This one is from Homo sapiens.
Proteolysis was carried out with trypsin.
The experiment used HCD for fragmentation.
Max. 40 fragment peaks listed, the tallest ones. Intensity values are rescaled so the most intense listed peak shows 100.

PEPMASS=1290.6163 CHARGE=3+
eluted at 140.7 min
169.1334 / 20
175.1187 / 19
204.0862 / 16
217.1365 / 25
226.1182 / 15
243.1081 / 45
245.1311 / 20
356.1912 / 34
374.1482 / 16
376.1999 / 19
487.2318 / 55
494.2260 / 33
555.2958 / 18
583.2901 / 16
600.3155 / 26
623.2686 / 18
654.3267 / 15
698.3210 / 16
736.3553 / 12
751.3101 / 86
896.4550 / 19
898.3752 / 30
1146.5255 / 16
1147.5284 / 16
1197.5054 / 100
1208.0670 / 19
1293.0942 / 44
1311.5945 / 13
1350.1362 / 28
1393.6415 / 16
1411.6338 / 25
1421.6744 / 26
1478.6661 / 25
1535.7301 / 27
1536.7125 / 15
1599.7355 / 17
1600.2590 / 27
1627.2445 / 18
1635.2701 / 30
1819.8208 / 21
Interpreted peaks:
* 494.2260 = y4
* 623.2686 = y5
* 736.3553 = y6
* 1293.0942 = y22 2+
* 1599.7355 = y28 2+
* 1635.2701 = y29 2+
* 245.1311 = b2
* 487.2318 = b4
* 600.3155 = b5
* 583.2901 = b5-NH3
* 654.3267 = b6-NH3
* 896.4550 = b8-NH3
* 217.1365 = a2
* 356.1912 = int. NQL
* 374.1482 = int. MNQ
Candidate peptides:
#1 LMNQLAELNGSIGNYC[Carbamidomethyl]QDVTDAQIKNELLESEMK selected as M+1 - strong, 85%
#2 LMNQLAELN[Deamidated]GSIGNYC[Carbamidomethyl]QDVTDAQIKNELLESEMK - very weak, 5%
Chemical formula: C162H266N44O59S3 | Bond coverage: 8 of 33 | Taxon: Homo sapiens | Residues the ladder does not order: L1-M2, N3-Q4, E7-I12, G13-L28, S31-K34